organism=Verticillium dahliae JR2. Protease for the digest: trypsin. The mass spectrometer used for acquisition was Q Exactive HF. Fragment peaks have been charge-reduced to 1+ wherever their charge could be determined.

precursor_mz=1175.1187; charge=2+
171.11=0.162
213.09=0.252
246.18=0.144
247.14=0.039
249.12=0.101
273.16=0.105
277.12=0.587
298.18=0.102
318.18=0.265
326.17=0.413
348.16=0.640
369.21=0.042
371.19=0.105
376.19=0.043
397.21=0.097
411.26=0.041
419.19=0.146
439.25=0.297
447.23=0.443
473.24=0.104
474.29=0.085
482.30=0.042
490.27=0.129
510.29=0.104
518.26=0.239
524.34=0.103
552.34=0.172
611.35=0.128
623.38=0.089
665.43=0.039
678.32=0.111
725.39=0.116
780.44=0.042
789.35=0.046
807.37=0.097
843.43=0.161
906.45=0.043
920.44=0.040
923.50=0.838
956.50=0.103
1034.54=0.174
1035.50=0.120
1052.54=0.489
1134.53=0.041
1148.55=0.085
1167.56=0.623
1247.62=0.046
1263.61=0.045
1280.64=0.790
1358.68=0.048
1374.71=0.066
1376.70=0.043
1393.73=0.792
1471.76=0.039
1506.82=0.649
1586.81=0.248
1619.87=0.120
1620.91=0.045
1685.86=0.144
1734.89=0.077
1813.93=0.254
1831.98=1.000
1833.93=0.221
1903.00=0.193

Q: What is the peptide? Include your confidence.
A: AVFEAPDILLLDEPTNHLDVK
Match probability: 99%

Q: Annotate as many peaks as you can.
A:
ion	m/z
b2	171.11
internal-PD	213.09
y2	246.18
internal-VF	247.14
internal-FE-CO	249.12
internal-FE	277.12
b3	318.18
internal-PDI	326.17
internal-FEA	348.16
internal-VFE	376.19
internal-APDI	397.21
internal-PDIL	439.25
b4	447.23
y4	474.29
a5	490.27
b5	518.26
internal-PDILL	552.34
y5	611.35
internal-PDILLL	665.43
internal-PTNHLD	678.32
y6	725.39
b8	843.43
y8	923.50
b9	956.50
y9-H2O	1034.54
y9	1052.54
y10	1167.56
y11-NH3	1263.61
y11	1280.64
y12-NH3	1376.70
y12	1393.73
y13	1506.82
y16	1831.98
y17	1903.00

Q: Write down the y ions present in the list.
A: y2, y4, y5, y6, y8, y9, y10, y11, y12, y13, y16 and y17.

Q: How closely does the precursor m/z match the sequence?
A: The calculated value is m/z 1175.1205, and the resulting error is -1.5 ppm.

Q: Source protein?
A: Uncharacterized protein (BJF96_g5466, A0A2J8EWS0), residues 566 to 586; number of other genes with the same peptide: 1.

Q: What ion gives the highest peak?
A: The peak at m/z 1831.98 is assigned to y16, which represents the last 16 residues (PDILLLDEPTNHLDVK), charge 1+.